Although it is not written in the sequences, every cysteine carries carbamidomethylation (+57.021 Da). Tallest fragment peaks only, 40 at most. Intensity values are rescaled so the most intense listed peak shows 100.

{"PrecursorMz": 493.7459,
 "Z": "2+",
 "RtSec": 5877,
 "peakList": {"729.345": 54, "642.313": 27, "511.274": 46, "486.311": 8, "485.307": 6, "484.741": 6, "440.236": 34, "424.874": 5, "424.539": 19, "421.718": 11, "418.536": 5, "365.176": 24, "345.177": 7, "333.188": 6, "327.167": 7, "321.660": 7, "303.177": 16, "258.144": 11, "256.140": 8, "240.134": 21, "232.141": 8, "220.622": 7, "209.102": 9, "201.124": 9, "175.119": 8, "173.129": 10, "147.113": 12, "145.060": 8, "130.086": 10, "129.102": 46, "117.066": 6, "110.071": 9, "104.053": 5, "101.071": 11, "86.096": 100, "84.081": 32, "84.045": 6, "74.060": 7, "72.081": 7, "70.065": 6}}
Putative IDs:
- GSLSMAHAGR (60%)
- GSISMAHAGR (40%)
Leucine and isoleucine cannot be told apart here.
Peak annotations, taking the likeliest candidate: 86.10 = immonium L/I, 104.05 = immonium M, 110.07 = immonium H, 117.07 = a2, 145.06 = b2, 173.13 = internal SL-CO, 175.12 = y1, 201.12 = internal SL, 209.10 = internal AH, 232.14 = y2, 240.13 = b3-H2O, 256.14 = y5²⁺, 258.14 = b3, 303.18 = y3, 321.66 = y6²⁺, 327.17 = b4-H2O, 345.18 = b4, 365.18 = y7²⁺, 421.72 = y8²⁺, 440.24 = y4, 484.74 = p-H2O²⁺, 511.27 = y5, 642.31 = y6, 729.35 = y7

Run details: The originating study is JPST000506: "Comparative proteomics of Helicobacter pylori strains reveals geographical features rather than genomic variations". Conditions of this sample: organism: Helicobacter pylori. Proteolysis was carried out with trypsin.